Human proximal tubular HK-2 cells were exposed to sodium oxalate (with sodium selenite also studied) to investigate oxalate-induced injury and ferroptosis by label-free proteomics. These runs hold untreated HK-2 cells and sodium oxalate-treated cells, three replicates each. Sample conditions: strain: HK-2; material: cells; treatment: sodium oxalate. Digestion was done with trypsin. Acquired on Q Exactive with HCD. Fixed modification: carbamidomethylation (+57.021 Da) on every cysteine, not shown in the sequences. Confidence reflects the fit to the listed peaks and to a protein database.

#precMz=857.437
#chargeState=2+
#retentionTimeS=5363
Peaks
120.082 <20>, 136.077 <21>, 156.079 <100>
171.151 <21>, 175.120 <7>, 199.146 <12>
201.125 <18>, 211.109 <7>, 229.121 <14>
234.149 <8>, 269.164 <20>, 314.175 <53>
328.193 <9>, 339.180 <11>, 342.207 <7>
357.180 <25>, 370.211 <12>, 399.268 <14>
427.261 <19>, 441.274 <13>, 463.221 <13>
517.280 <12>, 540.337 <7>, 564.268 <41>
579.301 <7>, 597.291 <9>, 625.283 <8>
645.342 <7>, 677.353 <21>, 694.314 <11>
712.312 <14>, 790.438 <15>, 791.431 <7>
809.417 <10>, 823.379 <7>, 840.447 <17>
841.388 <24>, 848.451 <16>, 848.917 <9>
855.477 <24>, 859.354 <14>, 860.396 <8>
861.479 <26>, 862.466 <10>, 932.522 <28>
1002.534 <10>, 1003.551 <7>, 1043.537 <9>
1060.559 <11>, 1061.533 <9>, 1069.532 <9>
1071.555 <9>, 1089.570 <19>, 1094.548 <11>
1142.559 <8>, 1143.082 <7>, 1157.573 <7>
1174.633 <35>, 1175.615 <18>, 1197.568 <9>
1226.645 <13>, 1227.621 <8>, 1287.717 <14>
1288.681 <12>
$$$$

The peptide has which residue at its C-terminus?
Histidine (H).

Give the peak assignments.
* 156.08 = y(1)
* 269.16 = y(2)
* 370.21 = y(3)
* 517.28 = y(4)
* 645.34 = y(5)
* 855.48 = y(7)
* 1002.53 = y(8)
* 1089.57 = y(9)
* 1226.65 = y(10)
* 229.12 = b(2)
* 357.18 = b(3)
* 625.28 = b(5)
* 712.31 = b(6)
* 1069.53 = b(9)
* 1197.57 = b(10)
* 1071.56 = y(9)-H2O
* 211.11 = b(2)-H2O
* 694.31 = b(6)-H2O
* 841.39 = b(7)-H2O
* 201.13 = a(2)
* 597.29 = a(5)
* 848.92 = parent-NH3^2
* 120.08 = imm(F)

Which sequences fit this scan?
EVQMHSFPLQFTLH
Estimated confidence: firm, 99%